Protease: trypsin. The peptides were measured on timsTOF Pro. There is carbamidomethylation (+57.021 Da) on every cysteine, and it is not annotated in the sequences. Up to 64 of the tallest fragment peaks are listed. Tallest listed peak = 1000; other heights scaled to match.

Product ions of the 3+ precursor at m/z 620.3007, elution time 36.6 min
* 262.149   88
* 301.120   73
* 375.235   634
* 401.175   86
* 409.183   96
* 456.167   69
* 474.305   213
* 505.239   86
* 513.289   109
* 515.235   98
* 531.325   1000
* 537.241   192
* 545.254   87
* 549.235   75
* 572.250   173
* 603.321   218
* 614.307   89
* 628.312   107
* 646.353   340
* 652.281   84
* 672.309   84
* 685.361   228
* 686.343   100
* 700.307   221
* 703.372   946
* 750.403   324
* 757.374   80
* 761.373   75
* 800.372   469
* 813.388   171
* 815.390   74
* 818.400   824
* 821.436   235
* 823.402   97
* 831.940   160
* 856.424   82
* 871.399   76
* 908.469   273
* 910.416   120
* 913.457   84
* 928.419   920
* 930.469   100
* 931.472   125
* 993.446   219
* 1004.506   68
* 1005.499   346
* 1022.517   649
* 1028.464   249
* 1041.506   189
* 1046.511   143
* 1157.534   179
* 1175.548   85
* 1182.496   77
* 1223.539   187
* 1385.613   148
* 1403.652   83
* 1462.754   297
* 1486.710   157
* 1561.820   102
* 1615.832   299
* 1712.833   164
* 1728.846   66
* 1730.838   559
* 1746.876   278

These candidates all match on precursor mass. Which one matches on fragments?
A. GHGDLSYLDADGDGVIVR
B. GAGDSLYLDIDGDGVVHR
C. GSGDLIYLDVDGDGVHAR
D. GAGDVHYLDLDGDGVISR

D, namely GAGDVHYLDLDGDGVISR.

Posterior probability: 0.99
Fragment ions:
- y2, 262.149
- y3, 375.235
- y4, 474.305
- y5, 531.325
- y6, 646.353
- y7, 703.372
- y8, 818.400
- y9, 931.472
- y10, 1046.511
- y16, 1730.838
- b6, 537.241
- b7, 700.307
- b8, 813.388
- b9, 928.419
- b10, 1041.506
- b14, 1385.613
- y7-H2O, 685.361
- y7-NH3, 686.343
- y16-H2O, 1712.833
- b9-H2O, 910.416
- a7, 672.309
- prec-H2O+++, 614.307
- int(GDVH), 409.183